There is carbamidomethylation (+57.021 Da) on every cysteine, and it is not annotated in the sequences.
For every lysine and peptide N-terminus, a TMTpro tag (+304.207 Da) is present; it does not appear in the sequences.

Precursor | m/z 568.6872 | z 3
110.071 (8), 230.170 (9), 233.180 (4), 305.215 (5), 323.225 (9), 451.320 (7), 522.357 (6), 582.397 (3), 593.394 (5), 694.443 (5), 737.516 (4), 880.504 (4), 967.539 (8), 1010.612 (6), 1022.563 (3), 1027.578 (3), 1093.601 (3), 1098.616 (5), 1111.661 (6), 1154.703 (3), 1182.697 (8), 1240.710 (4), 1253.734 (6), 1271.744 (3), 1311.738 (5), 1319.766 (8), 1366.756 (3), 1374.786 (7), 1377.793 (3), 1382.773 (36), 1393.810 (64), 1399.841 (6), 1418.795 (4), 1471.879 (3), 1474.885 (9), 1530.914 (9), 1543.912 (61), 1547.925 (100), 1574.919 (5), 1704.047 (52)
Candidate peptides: {"KSGETAAK": 0.90}
Precursor mass error: -0.1 ppm | Matched intensity: 25% | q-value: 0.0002 | Protein match: Small ribosomal subunit protein mS39 (Ptcd3, A0A8I6ANU2) | Protein positions: 136-143 | Protein's organism: Rattus norvegicus | Order not fixed by the main ion series: G3-E4
Peak annotations:
- 1704.047: precursor
- 967.539: y7
- 1182.697: b6
- 451.320: y1
- 1253.734: b7
- 1010.612: b4
- 1111.661: b5
- 522.357: y2
- 694.443: y4
- 593.394: y3
- 305.215: whole tag
- 880.504: y6
- 737.516: b1
- 1154.703: a6

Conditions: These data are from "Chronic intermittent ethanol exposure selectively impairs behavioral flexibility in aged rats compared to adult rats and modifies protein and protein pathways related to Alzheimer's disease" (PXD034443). The sample is from Rattus norvegicus. The sample: material: hippocampus; time: young adult (8 weeks old at start); tmt mix: ethanol gavage and water gavage rats; fraction: 10. enzyme=trypsin. Data acquired on Q Exactive HF.